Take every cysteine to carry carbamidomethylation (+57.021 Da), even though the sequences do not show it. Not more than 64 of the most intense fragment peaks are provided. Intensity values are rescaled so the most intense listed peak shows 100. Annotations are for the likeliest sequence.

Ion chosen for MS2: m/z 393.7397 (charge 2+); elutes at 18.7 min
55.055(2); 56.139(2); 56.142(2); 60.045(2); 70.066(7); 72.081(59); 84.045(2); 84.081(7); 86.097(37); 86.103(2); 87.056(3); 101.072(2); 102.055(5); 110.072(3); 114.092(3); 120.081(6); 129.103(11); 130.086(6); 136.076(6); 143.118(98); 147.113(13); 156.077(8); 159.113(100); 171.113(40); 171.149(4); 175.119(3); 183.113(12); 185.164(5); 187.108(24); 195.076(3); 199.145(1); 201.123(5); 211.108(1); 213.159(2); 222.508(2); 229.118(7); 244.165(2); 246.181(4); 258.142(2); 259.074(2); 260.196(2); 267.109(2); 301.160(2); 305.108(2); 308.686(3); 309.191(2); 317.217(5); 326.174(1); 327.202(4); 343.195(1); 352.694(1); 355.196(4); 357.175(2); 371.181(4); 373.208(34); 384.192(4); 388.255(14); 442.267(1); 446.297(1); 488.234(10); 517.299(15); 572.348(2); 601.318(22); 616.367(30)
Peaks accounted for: y1 at 147.113 | y2 at 260.196 | y3 at 317.217 | y4 at 388.255 | y5 at 517.299 | y6 at 616.367 | y6^2 at 308.686 | b2 at 171.113 | y1-H2O at 129.103 | y1-NH3 at 130.086 | a2 at 143.118 | internal-VV-CO at 171.149 | internal-VV at 199.145 | internal-VE-CO at 201.123 | internal-VE-H2O at 211.108 | internal-VE at 229.118 | internal-VEAG at 357.175 | immonium V at 72.081 | immonium E-H2O at 84.045 | immonium K-NH3 at 84.081 | immonium L/I at 86.097 | immonium E at 102.055
Candidate sequences: {"AVVEAGLK": "99%"}
Modified residues: none | Precursor mass error: +0.2 ppm | Matched intensity: 54% | Bonds covered: 6 of 7 | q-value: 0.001 | Protein: 3-hydroxyisobutyryl-CoA hydrolase, mitochondrial (PSYICH_LOCUS7937, A0A9P0GDW4) | Location: 95-102 | Precursor neutral mass: 785.465 Da | Stretches of unproven order: A1-V2

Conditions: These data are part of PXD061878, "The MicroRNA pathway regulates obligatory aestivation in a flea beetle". The specimen is from Psylliodes chrysocephalus. The sample: material: whole body, adult females (pool of 4). The digestion used trypsin. Acquisition: HCD on Q Exactive.